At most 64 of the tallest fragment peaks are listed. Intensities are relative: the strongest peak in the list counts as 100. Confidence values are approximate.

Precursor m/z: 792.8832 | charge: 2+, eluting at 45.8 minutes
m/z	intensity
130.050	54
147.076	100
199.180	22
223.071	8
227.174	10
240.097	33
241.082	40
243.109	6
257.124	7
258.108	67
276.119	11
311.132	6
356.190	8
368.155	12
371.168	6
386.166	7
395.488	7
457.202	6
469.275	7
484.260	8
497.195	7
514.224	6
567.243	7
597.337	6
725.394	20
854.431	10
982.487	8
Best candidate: LLGGGAQQEQQQAEQ 99%
Modified residues: none
Chemical formula: C64H105N21O26
Calculated monoisotopic mass: 1583.7540 Da
Backbone bonds with an ion: 8 of 14
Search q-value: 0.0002
Neutral mass: 1583.752 Da
Stretches of unproven order: G3-A6, Q11-A13
What each peak is:
| m/z | ion |
|---|---|
| 130.05 | y1-NH3 |
| 147.08 | y1 |
| 199.18 | a2 |
| 227.17 | b2 |
| 243.11 | GGGA internal |
| 257.12 | QQ internal |
| 258.11 | y2-H2O |
| 276.12 | y2 |
| 368.16 | QQE-H2O internal |
| 386.17 | QQE internal |
| 457.20 | y4-H2O |
| 469.28 | b6 |
| 514.22 | QQEQ internal |
| 597.34 | b7 |
| 725.39 | b8 |
| 854.43 | b9 |
| 982.49 | b10 |

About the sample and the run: The material is from Chlamydomonas reinhardtii. Experimental condition: material: soluble secretome of mating gametes; extract: SDS-PAGE gel slice, tryptic digest. The enzyme used for digestion was trypsin. The experiment used Orbitrap Fusion as its mass spectrometer.